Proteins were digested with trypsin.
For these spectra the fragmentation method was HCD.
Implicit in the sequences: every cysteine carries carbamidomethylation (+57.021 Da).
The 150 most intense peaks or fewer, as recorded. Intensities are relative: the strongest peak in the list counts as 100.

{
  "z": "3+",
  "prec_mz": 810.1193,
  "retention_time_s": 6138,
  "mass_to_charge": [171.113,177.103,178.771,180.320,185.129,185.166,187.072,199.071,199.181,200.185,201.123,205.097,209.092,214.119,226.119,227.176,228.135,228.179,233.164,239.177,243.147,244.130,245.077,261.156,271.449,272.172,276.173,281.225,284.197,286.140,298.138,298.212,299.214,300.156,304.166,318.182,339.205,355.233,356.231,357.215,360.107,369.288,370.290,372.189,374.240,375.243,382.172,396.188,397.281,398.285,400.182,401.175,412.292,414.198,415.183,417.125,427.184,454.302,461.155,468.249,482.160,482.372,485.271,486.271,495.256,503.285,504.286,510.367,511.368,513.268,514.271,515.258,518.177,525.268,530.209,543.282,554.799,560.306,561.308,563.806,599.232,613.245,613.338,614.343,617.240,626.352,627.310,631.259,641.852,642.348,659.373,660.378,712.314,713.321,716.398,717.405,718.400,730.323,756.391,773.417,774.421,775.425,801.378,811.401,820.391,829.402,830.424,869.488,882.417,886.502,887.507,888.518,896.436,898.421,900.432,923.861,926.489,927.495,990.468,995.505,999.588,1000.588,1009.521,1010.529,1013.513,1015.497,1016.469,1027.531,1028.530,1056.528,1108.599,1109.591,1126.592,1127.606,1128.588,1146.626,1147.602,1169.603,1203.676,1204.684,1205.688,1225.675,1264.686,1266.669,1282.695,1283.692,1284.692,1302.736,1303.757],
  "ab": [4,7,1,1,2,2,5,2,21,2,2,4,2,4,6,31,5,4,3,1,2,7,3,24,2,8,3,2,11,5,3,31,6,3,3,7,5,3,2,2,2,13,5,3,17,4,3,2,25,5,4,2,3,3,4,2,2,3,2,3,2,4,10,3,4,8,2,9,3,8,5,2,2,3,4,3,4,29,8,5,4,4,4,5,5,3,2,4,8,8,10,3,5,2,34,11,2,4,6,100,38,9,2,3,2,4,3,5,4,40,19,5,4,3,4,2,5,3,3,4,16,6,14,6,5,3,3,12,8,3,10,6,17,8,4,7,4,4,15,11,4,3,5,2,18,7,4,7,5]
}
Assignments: 261.156 y2, 374.240 y3, 503.285 y4, 560.306 y5, 659.373 y6, 716.398 y7, 773.417 y8, 886.502 y9, 999.588 y10, 1203.676 y12, 1302.736 y13, 227.176 b2, 298.212 b3, 397.281 b4, 510.367 b5, 926.489 b9, 1027.531 b10, 1126.592 b11, 1225.675 b12, 1282.695 b13, 243.147 y2-H2O, 244.130 y2-NH3, 356.231 y3-H2O, 357.215 y3-NH3, 485.271 y4-H2O, 543.282 y5-NH3, 756.391 y8-NH3, 869.488 y9-NH3, 1009.521 b10-H2O, 1108.599 b11-H2O, 1264.686 b13-H2O, 199.181 a2, 369.288 a4, 482.372 a5, 171.113 internal-AV, 177.103 internal-GF-CO, 185.129 internal-LA, 187.072 internal-GE, 201.123 internal-TV, 205.097 internal-GF, 214.119 internal-GGV, 228.135 internal-LN, 245.077 internal-DE, 284.197 internal-LAV, 286.140 internal-IGD, 300.156 internal-GEL, 304.166 internal-VGF, 318.182 internal-GFL, 360.107 internal-DED, 414.198 internal-GELN, 415.183 internal-IGDE, 417.125 internal-GDED, 461.155 internal-DEDT, 200.185 a2+i, 228.179 b2+i, 299.214 b3+i, 370.290 a4+i, 375.243 y3+i, 398.285 b4+i, 486.271 y4-H2O+i, 504.286 y4+i, 511.368 b5+i, 561.308 y5+i, 660.378 y6+i, 717.405 y7+i, 774.421 y8+i, 775.425 y8+2i, 887.507 y9+i, 888.518 y9+2i, 927.495 b9+i, 1000.588 y10+i, 1010.529 b10-H2O+i, 1028.530 b10+i, 1204.684 y12+i, 1205.688 y12+2i, 1283.692 b13+i, 1284.692 b13+2i
Peptide matches:
1. ILAVIGDEDTVVGFLLGGVGELNK (99%)
PTMs: none | Molecular formula: C110H182N26O35 | Theoretical neutral mass: 2427.3261 Da | Precursor error: +4.1 ppm | Matched intensity: 76% | Bond coverage: 18 of 23 | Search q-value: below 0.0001